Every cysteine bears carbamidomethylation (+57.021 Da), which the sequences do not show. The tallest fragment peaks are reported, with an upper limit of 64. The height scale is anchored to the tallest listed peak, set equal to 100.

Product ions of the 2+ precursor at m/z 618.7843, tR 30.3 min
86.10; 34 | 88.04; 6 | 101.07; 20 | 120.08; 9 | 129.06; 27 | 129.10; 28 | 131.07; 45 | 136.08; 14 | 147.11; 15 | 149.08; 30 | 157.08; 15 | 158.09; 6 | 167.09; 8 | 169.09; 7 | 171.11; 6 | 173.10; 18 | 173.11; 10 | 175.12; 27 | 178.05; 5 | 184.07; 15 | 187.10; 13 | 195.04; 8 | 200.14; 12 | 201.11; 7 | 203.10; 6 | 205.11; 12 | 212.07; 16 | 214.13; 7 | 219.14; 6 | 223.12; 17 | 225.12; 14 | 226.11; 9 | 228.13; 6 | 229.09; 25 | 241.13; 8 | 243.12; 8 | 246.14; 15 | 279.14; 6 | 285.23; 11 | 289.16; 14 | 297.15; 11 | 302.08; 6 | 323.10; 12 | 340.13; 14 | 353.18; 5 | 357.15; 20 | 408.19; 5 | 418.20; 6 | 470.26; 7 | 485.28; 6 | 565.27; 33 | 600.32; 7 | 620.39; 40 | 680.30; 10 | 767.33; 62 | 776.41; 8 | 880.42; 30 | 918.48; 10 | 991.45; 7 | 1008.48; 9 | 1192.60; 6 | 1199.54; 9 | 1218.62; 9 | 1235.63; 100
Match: NNQISDFENR (near certain, 99%)
PTMs: none
Elemental formula: C50H77N17O20
Protein match: Uncharacterized protein (LOC112285301, A0A2K1K6J9)
Protein positions: 1414-1423
Observed mass: 1235.554 Da
Peak identities:
86.10 → immonium L/I
88.04 → immonium D
120.08 → immonium F
158.09 → y1-NH3
175.12 → y1
212.07 → b2-NH3
229.09 → b2
289.16 → y2
340.13 → b3-NH3
357.15 → b3
418.20 → y3
565.27 → y4
680.30 → y5
767.33 → y6
880.42 → y7
991.45 → y8-NH3
1008.48 → y8

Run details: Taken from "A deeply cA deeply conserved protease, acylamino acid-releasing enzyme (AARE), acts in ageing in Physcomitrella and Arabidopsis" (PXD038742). Sample details: organism: Physcomitrella patens. Cleaved with trypsin. Measurements were performed with Q Exactive as the instrument.